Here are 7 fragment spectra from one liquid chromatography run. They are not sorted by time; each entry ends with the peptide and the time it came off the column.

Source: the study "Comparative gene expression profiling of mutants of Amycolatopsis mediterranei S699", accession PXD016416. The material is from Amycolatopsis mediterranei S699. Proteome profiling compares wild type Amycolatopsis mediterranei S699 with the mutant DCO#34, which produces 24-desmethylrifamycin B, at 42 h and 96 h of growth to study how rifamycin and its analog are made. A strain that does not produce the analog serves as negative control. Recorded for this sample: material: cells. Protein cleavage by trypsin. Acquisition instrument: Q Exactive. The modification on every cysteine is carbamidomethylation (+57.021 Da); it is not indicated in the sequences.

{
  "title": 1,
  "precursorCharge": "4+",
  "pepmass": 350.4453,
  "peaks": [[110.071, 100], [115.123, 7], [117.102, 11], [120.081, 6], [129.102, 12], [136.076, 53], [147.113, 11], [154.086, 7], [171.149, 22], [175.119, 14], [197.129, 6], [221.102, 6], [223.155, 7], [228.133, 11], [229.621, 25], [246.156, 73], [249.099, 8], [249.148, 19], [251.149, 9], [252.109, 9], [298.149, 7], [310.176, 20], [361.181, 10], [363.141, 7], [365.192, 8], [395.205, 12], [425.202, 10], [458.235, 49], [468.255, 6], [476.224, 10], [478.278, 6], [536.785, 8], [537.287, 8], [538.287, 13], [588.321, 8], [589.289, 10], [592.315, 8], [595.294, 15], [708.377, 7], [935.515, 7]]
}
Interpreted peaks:
mz,ion
110.07,Imm-H
171.15,a2
175.12,y1
223.16,internal-LH-CO
228.13,internal-VQ
229.62,y4++
246.16,y2
251.15,internal-LH
252.11,internal-HN
298.15,y5++
310.18,b3-NH3
361.18,y3
365.19,internal-VQH
458.24,y4
468.26,y8++
478.28,internal-HNLL
536.79,y9++
537.29,y9++ 13C
595.29,y5
708.38,y6
What it could be:
1. VVQHNLLHPDAR: almost certain, 99%
Recorded at 28.0 min

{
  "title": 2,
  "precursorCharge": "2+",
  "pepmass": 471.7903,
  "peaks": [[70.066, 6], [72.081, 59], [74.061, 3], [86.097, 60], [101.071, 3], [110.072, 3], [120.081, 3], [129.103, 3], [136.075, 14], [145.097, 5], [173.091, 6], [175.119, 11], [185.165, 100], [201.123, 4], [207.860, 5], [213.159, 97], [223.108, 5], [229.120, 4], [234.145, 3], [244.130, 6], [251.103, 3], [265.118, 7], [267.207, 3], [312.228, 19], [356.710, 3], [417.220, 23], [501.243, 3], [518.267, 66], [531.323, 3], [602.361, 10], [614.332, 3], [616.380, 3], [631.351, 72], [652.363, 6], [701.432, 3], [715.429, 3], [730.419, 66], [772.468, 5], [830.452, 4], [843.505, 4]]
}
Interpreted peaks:
mz,ion
72.08,Imm-V
74.06,Imm-T
86.10,Imm-L/I
101.07,Imm-Q
175.12,y1
185.17,a2
213.16,b2
312.23,b3
356.71,y7-H2O++
417.22,y4
501.24,y5-NH3
518.27,y5
631.35,y6
730.42,y7
843.51,y8
What it could be:
1. VLVITGQGR: almost certain, 99%
Recorded at 31.5 min

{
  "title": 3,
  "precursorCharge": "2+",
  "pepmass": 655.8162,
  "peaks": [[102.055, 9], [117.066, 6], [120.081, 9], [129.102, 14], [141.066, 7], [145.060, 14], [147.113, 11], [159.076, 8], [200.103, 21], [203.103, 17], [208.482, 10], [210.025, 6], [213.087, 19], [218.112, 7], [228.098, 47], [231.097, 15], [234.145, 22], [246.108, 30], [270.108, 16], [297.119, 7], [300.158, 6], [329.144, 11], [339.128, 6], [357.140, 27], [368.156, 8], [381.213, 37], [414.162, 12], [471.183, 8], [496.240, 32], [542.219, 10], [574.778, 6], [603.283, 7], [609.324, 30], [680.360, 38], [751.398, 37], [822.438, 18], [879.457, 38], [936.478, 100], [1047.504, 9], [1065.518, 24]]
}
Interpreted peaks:
mz,ion
102.06,Imm-E
117.07,a2
120.08,Imm-F
129.10,y1-H2O
141.07,internal-GT-H2O
145.06,b2
147.11,y1
159.08,internal-GT
200.10,internal-GAA
203.10,internal-TE-CO
213.09,internal-TE-H2O
218.11,a3
228.10,b3-H2O
231.10,internal-TE
234.15,y2
246.11,b3
300.16,internal-ALD
357.14,b4-H2O
381.21,y3
414.16,b5-H2O
471.18,b6-H2O
496.24,y4
542.22,b7-H2O
574.78,y12-H2O++
609.32,y5
680.36,y6
751.40,y7
822.44,y8
879.46,y9
936.48,y10
1047.50,y11-H2O
1065.52,y11
What it could be:
1. SGTEGGAAALDFSK: almost certain, 99%
Recorded at 34.9 min

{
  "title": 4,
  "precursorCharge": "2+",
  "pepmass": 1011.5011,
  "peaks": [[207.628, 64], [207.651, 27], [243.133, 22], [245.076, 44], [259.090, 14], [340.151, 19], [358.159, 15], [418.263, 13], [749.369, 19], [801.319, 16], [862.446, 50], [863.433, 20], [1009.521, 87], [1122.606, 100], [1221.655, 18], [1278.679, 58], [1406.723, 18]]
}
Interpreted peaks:
mz,ion
243.13,internal-LE
245.08,b2
259.09,internal-EE
340.15,b3-H2O
358.16,b3
418.26,y4
749.37,y7
801.32,b7
862.45,y8
1009.52,y9
1122.61,y10
1221.66,y11
1278.68,y12
1406.72,y13
What it could be:
1. EDLEEQGVLFLDTDSALK: almost certain, 99%
Recorded at 53.2 min

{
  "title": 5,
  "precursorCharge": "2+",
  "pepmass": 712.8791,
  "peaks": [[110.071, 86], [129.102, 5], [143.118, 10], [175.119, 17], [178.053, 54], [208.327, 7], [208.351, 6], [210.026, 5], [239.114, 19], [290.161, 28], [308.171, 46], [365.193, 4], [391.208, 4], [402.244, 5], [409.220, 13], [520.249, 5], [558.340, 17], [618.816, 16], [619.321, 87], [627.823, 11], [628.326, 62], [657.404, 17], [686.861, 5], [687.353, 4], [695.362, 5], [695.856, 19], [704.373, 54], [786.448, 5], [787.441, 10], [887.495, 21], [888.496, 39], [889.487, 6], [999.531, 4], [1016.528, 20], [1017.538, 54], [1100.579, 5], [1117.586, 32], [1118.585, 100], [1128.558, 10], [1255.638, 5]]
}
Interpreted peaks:
mz,ion
110.07,Imm-H
143.12,a2
175.12,y1
239.11,internal-HT
290.16,b3-H2O
308.17,b3
391.21,b4-H2O
402.24,y3
409.22,b4
520.25,b5-H2O
558.34,y5
618.82,y11-H2O++
627.82,y11++
657.40,y6
704.37,precursor-NH3++
786.45,y7
887.50,y8
1016.53,y9
1117.59,y10
What it could be:
1. GIHTETEVGVVQR: almost certain, 99%
Recorded at 29.7 min

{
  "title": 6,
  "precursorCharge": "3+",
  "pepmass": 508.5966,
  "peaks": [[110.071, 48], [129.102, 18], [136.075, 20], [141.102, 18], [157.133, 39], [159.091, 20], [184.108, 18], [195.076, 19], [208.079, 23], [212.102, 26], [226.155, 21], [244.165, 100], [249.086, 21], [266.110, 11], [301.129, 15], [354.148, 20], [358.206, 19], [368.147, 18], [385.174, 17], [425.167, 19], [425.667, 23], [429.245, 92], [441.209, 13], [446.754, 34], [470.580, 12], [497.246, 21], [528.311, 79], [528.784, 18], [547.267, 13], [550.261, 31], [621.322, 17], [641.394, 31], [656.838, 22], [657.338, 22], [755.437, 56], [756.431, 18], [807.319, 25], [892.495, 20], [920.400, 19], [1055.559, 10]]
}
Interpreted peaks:
mz,ion
110.07,Imm-H
129.10,y1-H2O
136.08,Imm-Y
159.09,Imm-W
184.11,a2
195.08,b2-NH3
212.10,b2
226.16,y2-H2O
244.17,y2
266.11,b3-NH3
301.13,internal-YH
358.21,y3
385.17,b6++
429.25,y4
446.75,y8++
470.58,y12+++
528.31,y5
621.32,y10++
641.39,y6
656.84,y11++
657.34,y11++ 13C
755.44,y7
892.50,y8
1055.56,y9
What it could be:
1. NPAWYHNLVANPK: almost certain, 99%
Recorded at 48.9 min

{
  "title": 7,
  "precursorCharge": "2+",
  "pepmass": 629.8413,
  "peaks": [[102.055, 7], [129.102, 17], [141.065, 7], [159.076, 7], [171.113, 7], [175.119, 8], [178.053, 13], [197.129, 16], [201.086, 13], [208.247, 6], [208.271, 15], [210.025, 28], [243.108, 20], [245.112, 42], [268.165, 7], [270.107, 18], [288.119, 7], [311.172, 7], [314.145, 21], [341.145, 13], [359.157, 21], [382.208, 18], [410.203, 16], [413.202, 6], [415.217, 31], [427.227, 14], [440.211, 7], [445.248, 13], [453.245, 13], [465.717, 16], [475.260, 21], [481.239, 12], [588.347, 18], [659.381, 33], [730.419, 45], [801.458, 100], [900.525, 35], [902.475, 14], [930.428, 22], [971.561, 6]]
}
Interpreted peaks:
mz,ion
102.06,Imm-E
141.07,b2-H2O
159.08,b2
171.11,internal-AV
175.12,y1
201.09,internal-EA
270.11,b3-H2O
288.12,b3
341.15,b4-H2O
359.16,b4
440.21,b5-H2O
475.26,y4
588.35,y5
659.38,y6
730.42,y7
801.46,y8
900.53,y9
971.56,y10
What it could be:
1. GTEAVAAAIAQTR: almost certain, 99%
Recorded at 43.3 min